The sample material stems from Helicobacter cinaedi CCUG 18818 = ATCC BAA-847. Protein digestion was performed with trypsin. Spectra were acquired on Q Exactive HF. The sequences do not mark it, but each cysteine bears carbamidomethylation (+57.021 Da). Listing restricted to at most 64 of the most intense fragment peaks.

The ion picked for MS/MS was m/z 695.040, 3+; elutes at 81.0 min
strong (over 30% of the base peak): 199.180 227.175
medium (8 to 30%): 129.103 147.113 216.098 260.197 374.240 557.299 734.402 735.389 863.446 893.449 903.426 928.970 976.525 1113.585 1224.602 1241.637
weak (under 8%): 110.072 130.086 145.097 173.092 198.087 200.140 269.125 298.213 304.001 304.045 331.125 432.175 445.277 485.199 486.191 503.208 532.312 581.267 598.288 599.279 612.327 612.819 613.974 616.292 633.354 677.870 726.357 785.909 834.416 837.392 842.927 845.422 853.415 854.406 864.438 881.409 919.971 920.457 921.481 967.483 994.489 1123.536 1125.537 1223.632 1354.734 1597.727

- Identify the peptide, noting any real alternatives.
  1. LIATNTDIQHLETTSANIK [99%]

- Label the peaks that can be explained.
  147.11 is y1, 260.20 is y2, 374.24 is y3, 445.28 is y4, 532.31 is y5, 633.35 is y6, 734.40 is y7, 863.45 is y8, 976.53 is y9, 1113.59 is y10, 557.30 is y10 2+, 1241.64 is y11, 1354.73 is y12, 677.87 is y12 2+, 735.39 is y13 2+, 785.91 is y14 2+, 842.93 is y15 2+, 893.45 is y16 2+, 928.97 is y17 2+, 227.18 is b2, 298.21 is b3, 129.10 is y1-H2O, 130.09 is y1-NH3, 1223.63 is y11-H2O, 612.33 is y11-H2O 2+, 612.82 is y11-NH3 2+, 834.42 is y15-NH3 2+, 919.97 is y17-H2O 2+, 920.46 is y17-NH3 2+, 199.18 is a2, 145.10 is internal AT-CO, 173.09 is internal AT, 198.09 is internal TN-H2O, 216.10 is internal TN, 331.13 is internal NTD, 432.18 is internal TNTD, 110.07 is imm. H

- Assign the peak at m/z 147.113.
  The ion observed at m/z 147.113 is y1. It represents the last residue (K), charge 1+.

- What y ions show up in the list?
  y1, y2, y3, y4, y5, y6, y7, y8, y9, y10, y11, y12, y13, y14, y15, y16 and y17.

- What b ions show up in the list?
  b2 and b3.